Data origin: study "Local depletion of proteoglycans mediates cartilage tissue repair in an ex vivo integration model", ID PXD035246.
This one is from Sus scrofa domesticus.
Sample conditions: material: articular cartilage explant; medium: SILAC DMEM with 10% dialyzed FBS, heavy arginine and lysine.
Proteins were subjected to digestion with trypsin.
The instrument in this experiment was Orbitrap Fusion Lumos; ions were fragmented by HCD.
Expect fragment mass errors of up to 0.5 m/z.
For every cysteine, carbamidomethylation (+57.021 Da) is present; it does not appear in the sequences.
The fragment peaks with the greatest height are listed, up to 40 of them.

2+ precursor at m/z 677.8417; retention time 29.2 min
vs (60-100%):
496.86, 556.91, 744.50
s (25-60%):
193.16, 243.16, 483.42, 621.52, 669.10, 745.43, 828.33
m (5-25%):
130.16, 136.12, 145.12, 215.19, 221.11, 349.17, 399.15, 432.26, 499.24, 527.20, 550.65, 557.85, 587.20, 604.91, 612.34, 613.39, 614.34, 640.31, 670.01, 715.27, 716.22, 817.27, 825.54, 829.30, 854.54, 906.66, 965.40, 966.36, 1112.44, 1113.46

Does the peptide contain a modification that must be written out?
No modification to report.

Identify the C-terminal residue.
Lysine (K)

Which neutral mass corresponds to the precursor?
The m/z less the proton mass (1.00728), all multiplied by 2, is 1353.669 Da.

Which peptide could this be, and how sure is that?
IEFHLQTHSDK (99%)

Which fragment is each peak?
349.17 -> y3 | 587.20 -> y5 | 715.27 -> y6 | 828.33 -> y7 | 965.40 -> y8 | 483.42 -> y8++ | 1112.44 -> y9 | 556.91 -> y9++ | 621.52 -> y10++ | 243.16 -> b2 | 527.20 -> b4 | 640.31 -> b5 | 604.91 -> b10++ | 215.19 -> a2 | 499.24 -> a4 | 612.34 -> a5 or y10-H2O++ | 669.10 -> p-H2O++ | 716.22 -> y6 isotope | 829.30 -> y7 isotope | 1113.46 -> y9 isotope